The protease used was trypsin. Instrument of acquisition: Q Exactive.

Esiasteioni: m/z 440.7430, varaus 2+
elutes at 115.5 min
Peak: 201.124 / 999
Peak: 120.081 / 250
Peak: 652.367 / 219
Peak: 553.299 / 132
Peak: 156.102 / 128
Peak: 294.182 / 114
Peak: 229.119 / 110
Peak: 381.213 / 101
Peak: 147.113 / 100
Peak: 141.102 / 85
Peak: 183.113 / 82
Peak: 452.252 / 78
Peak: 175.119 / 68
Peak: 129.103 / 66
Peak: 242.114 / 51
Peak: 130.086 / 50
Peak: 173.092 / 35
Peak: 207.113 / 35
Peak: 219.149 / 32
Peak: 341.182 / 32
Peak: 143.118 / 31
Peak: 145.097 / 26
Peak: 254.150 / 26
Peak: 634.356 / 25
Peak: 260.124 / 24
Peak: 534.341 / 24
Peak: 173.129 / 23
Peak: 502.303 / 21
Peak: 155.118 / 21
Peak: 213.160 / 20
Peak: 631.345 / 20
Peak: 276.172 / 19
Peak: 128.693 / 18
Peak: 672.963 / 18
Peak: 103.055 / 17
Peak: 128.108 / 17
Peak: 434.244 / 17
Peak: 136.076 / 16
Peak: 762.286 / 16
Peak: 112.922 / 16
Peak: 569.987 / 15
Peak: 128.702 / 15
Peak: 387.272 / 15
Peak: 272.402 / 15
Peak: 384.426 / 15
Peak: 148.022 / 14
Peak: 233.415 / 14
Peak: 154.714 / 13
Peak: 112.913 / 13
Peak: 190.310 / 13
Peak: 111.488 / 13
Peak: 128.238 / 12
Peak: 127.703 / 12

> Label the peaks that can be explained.
y1 +K = 147.113, y2 +F = 294.182, y3 +S = 381.213, y4 +A = 452.252, y5 +T = 553.299, y6 +V = 652.367, b2 +DI = 229.119, y1-H2O = 129.103, y1-NH3 = 130.086, y2-H2O = 276.172, y4-H2O = 434.244, y6-H2O = 634.356, a2 = 201.124, internal TA-CO = 145.097, internal TA = 173.092, internal IV = 213.160, internal TAS-H2O = 242.114, internal TAS = 260.124, imm. F = 120.081

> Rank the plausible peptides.
#1 DIVTASFK | 99%

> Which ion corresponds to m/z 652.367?
The ion y6 gives the peak at m/z 652.367; it corresponds to the last 6 residues (VTASFK), charge 1+.

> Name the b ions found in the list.
b2.

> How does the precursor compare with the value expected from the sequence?
The error is +1.4 ppm, given a calculated m/z of 440.7424.

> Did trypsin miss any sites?
No, none.